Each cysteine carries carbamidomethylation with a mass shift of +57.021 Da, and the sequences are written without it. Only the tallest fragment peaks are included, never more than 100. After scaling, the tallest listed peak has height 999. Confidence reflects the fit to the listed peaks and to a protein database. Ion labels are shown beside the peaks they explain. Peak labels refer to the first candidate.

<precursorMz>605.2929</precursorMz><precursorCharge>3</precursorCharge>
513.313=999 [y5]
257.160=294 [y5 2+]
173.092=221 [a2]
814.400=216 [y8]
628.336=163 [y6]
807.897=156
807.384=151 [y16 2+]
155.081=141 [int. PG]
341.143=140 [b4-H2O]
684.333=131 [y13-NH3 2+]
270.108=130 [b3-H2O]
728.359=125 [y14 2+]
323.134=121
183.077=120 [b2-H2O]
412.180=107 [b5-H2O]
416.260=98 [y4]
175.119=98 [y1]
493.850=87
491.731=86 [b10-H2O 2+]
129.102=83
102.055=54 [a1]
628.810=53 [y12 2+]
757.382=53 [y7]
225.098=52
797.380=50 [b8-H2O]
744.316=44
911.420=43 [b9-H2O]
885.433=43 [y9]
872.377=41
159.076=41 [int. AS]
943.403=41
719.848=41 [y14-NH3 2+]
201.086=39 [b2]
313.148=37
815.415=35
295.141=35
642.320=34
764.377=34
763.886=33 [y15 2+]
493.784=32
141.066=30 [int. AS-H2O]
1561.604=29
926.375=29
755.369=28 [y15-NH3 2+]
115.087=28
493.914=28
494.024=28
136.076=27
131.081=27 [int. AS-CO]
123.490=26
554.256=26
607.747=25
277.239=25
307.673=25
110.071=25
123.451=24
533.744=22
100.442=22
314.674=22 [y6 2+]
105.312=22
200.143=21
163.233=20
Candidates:
- EASAAQKENAGEDPGLAR, high
Formula: C73H120N24O30; Calculated monoisotopic mass: 1812.8602 Da; Precursor error: -1.8 ppm; Explained intensity: 75%; From protein: Dermcidin (DCD, P81605); Protein's organism: Homo sapiens; Neutral mass: 1812.857 Da; Stretches of unproven order: E1-A2, A5-Q6, K7-N9, G15-A17

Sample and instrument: The sample comes from Homo sapiens. Experimental condition: clinical group: acute myeloid leukemia; method: Q Exactive LC-MS/MS. Acquired with HCD fragmentation.